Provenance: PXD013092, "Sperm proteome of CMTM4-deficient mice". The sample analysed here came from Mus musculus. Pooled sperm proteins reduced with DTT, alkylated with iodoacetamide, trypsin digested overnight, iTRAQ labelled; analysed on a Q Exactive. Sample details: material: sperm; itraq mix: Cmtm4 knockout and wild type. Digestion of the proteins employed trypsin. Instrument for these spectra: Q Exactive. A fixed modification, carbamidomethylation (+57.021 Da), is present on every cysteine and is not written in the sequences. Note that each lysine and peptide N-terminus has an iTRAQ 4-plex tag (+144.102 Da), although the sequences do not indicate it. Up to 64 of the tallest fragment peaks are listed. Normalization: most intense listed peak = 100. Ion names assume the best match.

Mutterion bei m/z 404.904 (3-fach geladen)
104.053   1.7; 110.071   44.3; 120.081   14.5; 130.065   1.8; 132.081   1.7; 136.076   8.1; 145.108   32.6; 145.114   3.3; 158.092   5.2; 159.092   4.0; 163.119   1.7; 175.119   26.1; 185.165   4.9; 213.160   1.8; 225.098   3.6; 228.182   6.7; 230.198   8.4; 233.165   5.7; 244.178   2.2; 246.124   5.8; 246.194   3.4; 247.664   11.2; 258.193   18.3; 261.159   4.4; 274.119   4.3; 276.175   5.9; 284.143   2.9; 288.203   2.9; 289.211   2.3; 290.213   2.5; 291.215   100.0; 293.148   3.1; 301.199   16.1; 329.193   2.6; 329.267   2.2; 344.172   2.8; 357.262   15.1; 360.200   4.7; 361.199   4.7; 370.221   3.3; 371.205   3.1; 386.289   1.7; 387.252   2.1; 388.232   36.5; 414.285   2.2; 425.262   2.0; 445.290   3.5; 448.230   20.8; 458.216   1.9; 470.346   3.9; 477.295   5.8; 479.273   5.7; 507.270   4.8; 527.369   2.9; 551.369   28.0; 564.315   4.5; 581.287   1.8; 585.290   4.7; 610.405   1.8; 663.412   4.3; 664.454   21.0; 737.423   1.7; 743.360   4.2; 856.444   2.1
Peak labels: 175.119 = y1 +R, 361.199 = y2 +W, 448.230 = y3 +S, 585.290 = y4 +H, 293.148 = y4++, 743.360 = y6 +GT, 856.444 = y7 +I, 258.193 = b1 +L, 357.262 = b2 +V, 470.346 = b3 +I, 527.369 = b4 +G, 158.092 = y1-NH3, 344.172 = y2-NH3, 284.143 = y4-H2O++, 610.405 = b5-H2O, 230.198 = a1, 329.267 = a2, 110.071 = imm H, 159.092 = imm W, 145.108 = whole tag
First choice: LVIGTHSWR (prob. 99%)
Modifications: only the fixed ones
Theoretical neutral mass: 1211.6897 Da
Intensity explained: 37%
Bond coverage: 8 of 8
Measured neutral mass: 1211.690 Da
Termini: one end was not made by the enzyme